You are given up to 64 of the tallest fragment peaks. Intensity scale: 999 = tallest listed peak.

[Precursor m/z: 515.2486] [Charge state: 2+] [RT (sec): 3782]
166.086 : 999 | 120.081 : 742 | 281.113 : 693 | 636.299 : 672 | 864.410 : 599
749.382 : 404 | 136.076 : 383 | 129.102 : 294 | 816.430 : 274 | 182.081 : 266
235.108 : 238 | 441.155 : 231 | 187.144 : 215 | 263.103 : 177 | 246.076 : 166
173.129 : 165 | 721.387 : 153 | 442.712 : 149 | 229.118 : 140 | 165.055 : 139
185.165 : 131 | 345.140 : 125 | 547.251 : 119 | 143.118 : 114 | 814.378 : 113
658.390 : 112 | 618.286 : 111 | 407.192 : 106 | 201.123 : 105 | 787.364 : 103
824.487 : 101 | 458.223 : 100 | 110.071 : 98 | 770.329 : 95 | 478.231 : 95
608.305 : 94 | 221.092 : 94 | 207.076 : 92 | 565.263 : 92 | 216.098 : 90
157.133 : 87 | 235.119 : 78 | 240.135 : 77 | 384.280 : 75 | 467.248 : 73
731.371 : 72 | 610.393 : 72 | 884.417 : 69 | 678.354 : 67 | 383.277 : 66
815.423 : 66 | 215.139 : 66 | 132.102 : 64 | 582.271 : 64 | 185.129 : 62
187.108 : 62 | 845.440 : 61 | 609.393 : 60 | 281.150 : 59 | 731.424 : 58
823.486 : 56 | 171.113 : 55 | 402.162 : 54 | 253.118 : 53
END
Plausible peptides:
- KYDASAIDF 0.99
Formula: C47H68N10O16; Theoretical neutral mass: 1028.4815 Da; Bonds covered: 6 of 8; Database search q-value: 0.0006; Source protein: ETS-related transcription factor Elf-3 (ELF3, P78545); Protein's organism: Homo sapiens; Stretches of unproven order: K1-D3
Assignments: 120.081 immonium F; 136.076 immonium Y; 157.133 AI-CO internal; 166.086 y1; 185.129 AI internal; 201.123 ID-CO internal; 229.118 ID internal; 263.103 y2-H2O; 281.113 y2; 345.140 DASA internal; 407.192 b3; 478.231 b4; 547.251 b5-H2O; 565.263 b5; 608.305 a6; 618.286 b6-H2O; 636.299 b6; 721.387 a7; 731.371 b7-H2O; 749.382 b7; 864.410 b8

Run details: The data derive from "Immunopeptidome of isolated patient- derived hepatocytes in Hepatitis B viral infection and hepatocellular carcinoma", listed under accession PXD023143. The material is from Homo sapiens. Sample details: extract: HLA-I bound peptides (immunoprecipitation). Proteolytic digestion was not part of the sample preparation. MS/MS on Orbitrap Fusion Lumos, fragmentation by HCD.